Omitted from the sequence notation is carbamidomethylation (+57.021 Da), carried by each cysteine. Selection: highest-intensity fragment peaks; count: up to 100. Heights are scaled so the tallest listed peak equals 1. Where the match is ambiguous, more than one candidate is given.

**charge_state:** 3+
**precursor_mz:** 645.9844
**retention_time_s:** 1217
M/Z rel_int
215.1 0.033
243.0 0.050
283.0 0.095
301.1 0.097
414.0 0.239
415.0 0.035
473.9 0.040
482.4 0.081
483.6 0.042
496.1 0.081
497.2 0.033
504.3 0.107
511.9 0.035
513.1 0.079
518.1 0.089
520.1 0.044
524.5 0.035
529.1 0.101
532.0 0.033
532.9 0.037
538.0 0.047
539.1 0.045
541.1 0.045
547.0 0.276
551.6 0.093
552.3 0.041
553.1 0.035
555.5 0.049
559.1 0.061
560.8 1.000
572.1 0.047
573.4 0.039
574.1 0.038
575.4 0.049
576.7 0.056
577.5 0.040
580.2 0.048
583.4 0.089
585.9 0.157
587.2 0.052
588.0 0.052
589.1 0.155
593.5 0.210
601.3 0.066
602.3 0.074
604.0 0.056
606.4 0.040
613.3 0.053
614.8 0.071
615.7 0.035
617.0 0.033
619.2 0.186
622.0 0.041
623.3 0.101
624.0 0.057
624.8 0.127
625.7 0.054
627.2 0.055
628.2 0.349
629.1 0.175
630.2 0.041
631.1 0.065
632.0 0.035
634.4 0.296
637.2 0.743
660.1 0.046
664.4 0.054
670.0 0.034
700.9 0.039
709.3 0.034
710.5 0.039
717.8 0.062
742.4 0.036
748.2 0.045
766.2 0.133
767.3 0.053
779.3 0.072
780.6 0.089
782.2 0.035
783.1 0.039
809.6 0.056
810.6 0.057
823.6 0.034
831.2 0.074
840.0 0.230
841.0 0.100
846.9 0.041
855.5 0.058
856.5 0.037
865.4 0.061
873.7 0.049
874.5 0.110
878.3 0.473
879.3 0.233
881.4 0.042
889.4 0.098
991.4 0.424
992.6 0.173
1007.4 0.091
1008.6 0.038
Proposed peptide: ASVDEEGKLQLFTDNNR
Probability correct: 99%
Theoretical neutral mass: 1934.9334 Da
Mass error: -1.0 ppm
Source protein: Flagellin C (flaC, P0C6C5)
Position in protein: 235-251
Protein's organism: Vibrio cholerae
Stretches of unproven order: A1-S2, D4-E6, D14-R17
What each peak is: {"504.3": "y8++", "518.1": "y4", "529.1": "b10++", "560.8": "y9++", "585.9": "b11++", "593.5": "y15+++", "619.2": "y5", "624.8": "y10++", "631.1": "b6", "632.0": "b6 13C", "766.2": "y6", "840.0": "y14++", "889.4": "y15++", "1007.4": "y8", "1008.6": "y8 13C"}

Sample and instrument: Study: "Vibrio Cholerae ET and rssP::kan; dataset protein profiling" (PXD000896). Sample from Vibrio cholerae. The study asks how the rhomboid-like protease rhombosortase (RssP) affects the release of GlyGly-CTERM proteins such as the serine protease VesB by Vibrio cholerae. Culture supernatants of wild type and an rssP::kan insertion mutant grown in LB were pooled from three experiments, separated by SDS-PAGE into ten gel segments and compared by spectral counting. Proteolytic enzyme: trypsin. Measurements were performed with LTQ Orbitrap Velos as the instrument. Fragment tolerance: 0.5 m/z.